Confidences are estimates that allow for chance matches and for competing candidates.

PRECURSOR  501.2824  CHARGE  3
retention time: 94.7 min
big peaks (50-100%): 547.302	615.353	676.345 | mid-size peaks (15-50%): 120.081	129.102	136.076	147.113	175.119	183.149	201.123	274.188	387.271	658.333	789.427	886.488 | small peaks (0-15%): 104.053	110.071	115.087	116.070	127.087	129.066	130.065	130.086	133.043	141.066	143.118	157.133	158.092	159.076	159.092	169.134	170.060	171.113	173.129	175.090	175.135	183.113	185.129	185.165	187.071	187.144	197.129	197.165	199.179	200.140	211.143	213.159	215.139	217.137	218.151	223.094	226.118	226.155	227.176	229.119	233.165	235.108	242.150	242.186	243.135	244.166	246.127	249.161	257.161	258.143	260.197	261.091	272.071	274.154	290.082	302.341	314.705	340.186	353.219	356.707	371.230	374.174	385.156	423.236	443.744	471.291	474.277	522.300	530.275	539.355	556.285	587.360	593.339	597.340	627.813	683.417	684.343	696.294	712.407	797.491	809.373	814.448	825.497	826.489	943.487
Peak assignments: y1 at 175.119, y2 at 274.188, y3 at 387.271, y4 at 547.302, y4++ at 274.154, y5 at 676.345, y6 at 789.427, y7 at 886.488, y7++ at 443.744, b2 at 242.186, b3 at 371.230, b5 at 615.353, b6 at 712.407, b6++ at 356.707, b7 at 825.497, y1-NH3 at 158.092, y2-NH3 at 257.161, y4-NH3 at 530.275, y5-H2O at 658.333, b3-H2O at 353.219, b5-H2O at 597.340, a5 at 587.360, a7 at 797.491, internal LP-CO at 183.149, internal IV-CO at 185.165, internal LP at 211.143, internal IV at 213.159, internal LE-CO at 215.139, internal LE at 243.135, internal EM at 261.091, internal EC(+57.02)-H2O at 272.071, internal EC(+57.02) at 290.082, internal PIE at 340.186, internal LEM at 374.174, M immonium at 104.053, C(cam) immonium at 133.043
Proposed peptide: KLEMLPIEC(+57.02)IVR at M+1
Match confidence: 90%
Modifications: carbamidomethylation on C9 | Order taken from the database: K1-L2, M4-L5

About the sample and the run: The proteins had been digested by trypsin.